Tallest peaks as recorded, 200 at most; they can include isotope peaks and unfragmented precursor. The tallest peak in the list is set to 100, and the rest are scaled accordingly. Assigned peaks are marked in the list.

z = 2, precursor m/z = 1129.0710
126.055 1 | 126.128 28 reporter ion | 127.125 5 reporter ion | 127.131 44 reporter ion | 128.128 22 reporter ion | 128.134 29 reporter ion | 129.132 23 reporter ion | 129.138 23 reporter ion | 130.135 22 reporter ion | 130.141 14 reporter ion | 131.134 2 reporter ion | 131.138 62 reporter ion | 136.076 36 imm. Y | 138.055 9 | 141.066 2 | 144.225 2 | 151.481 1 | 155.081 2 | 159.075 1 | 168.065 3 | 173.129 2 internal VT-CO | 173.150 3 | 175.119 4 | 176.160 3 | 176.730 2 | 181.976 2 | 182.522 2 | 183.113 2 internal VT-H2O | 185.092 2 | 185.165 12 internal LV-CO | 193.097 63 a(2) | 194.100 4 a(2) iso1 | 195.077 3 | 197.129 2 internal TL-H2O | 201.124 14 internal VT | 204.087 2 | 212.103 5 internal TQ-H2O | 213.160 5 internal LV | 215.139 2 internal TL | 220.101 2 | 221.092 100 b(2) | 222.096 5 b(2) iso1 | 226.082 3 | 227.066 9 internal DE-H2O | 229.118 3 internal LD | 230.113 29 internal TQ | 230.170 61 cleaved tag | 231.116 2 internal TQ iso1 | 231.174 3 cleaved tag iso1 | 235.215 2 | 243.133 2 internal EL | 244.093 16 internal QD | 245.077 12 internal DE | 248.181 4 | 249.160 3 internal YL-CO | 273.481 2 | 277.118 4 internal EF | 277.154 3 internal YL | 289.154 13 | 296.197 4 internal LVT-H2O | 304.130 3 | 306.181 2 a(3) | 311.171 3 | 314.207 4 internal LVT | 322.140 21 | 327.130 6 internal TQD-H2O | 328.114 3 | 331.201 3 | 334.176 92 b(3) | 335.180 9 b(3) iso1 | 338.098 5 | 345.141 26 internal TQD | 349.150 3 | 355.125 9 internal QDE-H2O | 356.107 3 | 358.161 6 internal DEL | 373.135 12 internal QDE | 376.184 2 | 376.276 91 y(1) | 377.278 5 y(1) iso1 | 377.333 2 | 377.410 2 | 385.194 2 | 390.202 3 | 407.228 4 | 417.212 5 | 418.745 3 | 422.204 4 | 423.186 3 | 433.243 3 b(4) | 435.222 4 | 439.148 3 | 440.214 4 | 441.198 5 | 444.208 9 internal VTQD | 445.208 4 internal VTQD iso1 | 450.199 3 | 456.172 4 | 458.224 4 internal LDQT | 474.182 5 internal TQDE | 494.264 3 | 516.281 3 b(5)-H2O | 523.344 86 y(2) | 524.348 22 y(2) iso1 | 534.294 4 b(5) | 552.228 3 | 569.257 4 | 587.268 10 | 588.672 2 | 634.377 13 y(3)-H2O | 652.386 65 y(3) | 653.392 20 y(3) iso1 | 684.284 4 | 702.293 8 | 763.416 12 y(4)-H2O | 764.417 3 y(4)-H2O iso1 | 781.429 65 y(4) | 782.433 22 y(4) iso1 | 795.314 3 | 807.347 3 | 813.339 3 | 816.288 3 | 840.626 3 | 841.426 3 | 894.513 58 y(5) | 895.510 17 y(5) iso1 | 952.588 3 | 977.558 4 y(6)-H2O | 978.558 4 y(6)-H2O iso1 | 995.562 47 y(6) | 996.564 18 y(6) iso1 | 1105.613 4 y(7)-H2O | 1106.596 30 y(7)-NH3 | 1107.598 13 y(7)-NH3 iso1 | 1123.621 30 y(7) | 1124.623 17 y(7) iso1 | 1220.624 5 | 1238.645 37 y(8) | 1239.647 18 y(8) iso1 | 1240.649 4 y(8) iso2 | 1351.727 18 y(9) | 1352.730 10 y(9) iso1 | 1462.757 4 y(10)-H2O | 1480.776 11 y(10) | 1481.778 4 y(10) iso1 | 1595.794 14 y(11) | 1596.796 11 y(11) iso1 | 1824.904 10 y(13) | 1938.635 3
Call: GYLVTQDELDQTLEEFK(tmt)
Posterior probability: 99%
Modified residues: a TMT 6/10/11-plex tag on K17; Monoisotopic mass: 2256.1364 Da; Precursor mass error: -4.0 ppm; Bonds covered: 15 of 16; Protein: DNA-directed RNA polymerases I, II, and III subunit RPABC1 (POLR2E, P19388); Position in protein: 25-41; Species: Homo sapiens

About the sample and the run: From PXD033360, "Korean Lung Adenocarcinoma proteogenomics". The sample originates from Homo sapiens. The sample: material: lung tissue; clinical group: never-smoker lung adenocarcinoma without EGFR or ALK alteration; extract: tryptic peptides, high-pH reversed-phase fraction, global proteome; fraction: 12. Digestion was done with trypsin. Fragmentation was carried out by HCD, with Q Exactive as the instrument.